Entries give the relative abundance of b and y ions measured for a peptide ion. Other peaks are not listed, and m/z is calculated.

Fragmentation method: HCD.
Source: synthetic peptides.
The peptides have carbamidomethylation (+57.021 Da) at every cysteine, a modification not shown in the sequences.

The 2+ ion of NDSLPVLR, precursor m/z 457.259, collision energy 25
175.119	3	y1
230.077	33	b2
242.666	9	y4++
288.203	2	y2
299.208	1	y5++
317.109	11	b3
387.271	2	y3
430.193	2	b4
484.324	100	y4
597.408	17	y5
684.440	44	y6
799.467	7	y7

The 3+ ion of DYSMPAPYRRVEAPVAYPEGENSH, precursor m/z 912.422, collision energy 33
156.077	100	y1
243.109	29	y2
279.098	13	b2
357.152	11	y3
366.130	19	b3
486.194	2	y4
543.216	9	y5
619.293	2	b10++
672.258	1	y6
733.348	7	b12++
768.867	2	b13++
769.311	12	y7
866.927	3	b15++
902.446	11	b16++
932.374	2	y8
983.978	15	b17++
1097.025	7	b19++
1120.048	4	y20++
1125.536	3	b20++
1190.057	8	b21++
1247.079	5	b22++
1290.595	4	b23++

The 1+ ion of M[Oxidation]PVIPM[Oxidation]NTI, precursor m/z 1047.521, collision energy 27
245.095	13	b2
344.164	11	b3
457.248	20	b4
494.228	1	y4
591.281	100	y5
704.365	9	y6
916.427	2	b8

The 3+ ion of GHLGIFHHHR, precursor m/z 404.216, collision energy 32
156.593	1	y2++
175.119	53	y1
195.088	100	b2
225.122	26	y3++
293.651	25	y4++
308.172	15	b3
312.178	50	y2
313.176	5	b6++
365.193	12	b4
367.186	17	y5++
423.728	4	y6++
449.237	83	y3
450.235	11	b8++
452.238	26	y7++
478.277	8	b5
508.780	15	y8++
586.296	39	y4
625.346	7	b6
733.364	25	y5
762.405	2	b7
846.448	2	y6
903.470	5	y7

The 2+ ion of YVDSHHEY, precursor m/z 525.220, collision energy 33
182.081	13	y1
263.139	19	b2
336.640	3	y5++
378.166	2	b3
394.154	7	y6++
434.683	3	b7++
443.688	15	y7++
448.183	52	y3
585.242	16	y4
602.257	3	b5
672.274	23	y5
739.316	5	b6
787.301	100	y6
868.358	6	b7
886.369	31	y7

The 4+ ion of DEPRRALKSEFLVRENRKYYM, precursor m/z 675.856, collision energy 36
150.058	50	y1
245.077	17	b2
313.122	50	y2
327.670	33	b5++
502.237	17	y7++
591.815	33	b10++
665.349	50	b11++
686.364	33	y10++
699.715	33	b17+++
759.898	67	y11++
824.419	33	y12++
867.935	100	y13++
931.983	33	y14++

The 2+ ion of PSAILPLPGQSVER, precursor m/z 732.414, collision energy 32
175.119	4	y1
185.092	6	b2
256.129	31	b3
369.213	43	b4
386.701	2	y7++
482.297	12	b5
491.769	2	y9++
548.311	2	y10++
579.350	3	b6
675.342	1	y6
692.434	1	b7
772.395	18	y7
885.479	3	y8
982.532	100	y9
1095.616	19	y10
1208.700	4	y11
1279.737	2	y12
1366.769	2	y13

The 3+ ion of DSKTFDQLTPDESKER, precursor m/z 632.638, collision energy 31
175.119	8	y1
203.066	3	b2
260.148	1	y4++
304.162	2	y2
324.669	2	y5++
331.161	3	b3
347.656	3	b6++
382.183	3	y6++
411.685	12	b7++
430.709	73	y7++
432.209	4	b4
432.257	1	y3
468.227	3	b8++
481.233	16	y8++
518.751	13	b9++
519.289	8	y4
579.277	4	b5
601.804	1	y10++
648.331	17	y5
659.318	2	y11++
694.304	10	b6
732.852	2	y12++
763.358	13	y6
783.376	4	y13++
822.363	20	b7
847.423	1	y14++
860.411	100	y7
935.447	7	b8
961.458	14	y8
1036.495	2	b9
1074.543	3	y9

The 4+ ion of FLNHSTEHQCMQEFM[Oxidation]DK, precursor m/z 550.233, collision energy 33
147.113	12	y1
256.634	3	b4++
261.160	9	b2
262.140	16	y2
278.625	4	y4++
300.150	2	b5++
343.147	1	y5++
365.505	2	b9+++
375.203	2	b3
409.175	18	y3
418.849	11	b10+++
483.725	9	b8++
512.262	3	b4
547.754	33	b9++
556.244	40	y4
608.576	3	y14+++
627.770	100	b10++
646.264	1	b15+++
646.591	5	y15+++
684.285	7	y16+++
685.286	38	y5
693.290	21	b11++
700.341	1	b6
757.319	11	b12++
800.315	2	y12++
813.345	11	y6
821.840	4	b13++
829.384	5	b7
843.831	4	y13++
944.385	3	y7
966.443	10	b8
1094.501	2	b9

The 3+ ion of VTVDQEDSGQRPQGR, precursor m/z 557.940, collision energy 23
201.123	25	b2
415.219	3	b4
443.236	8	y8++
500.750	6	y9++
543.277	2	b5
565.271	11	y10++
629.300	16	y11++
686.814	59	y12++
736.348	100	y13++
786.872	30	y14++

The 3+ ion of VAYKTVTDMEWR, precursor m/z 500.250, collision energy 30
171.113	41	b2
175.119	21	y1
334.176	12	b3
361.198	56	y2
462.271	3	b4
490.241	52	y3
563.319	13	b5
583.287	40	y9++
621.281	58	y4
662.387	8	b6
664.819	27	y10++
700.337	28	y11++
736.308	53	y5
837.356	54	y6
878.462	12	b8
936.424	38	y7
1037.472	100	y8
1165.567	4	y9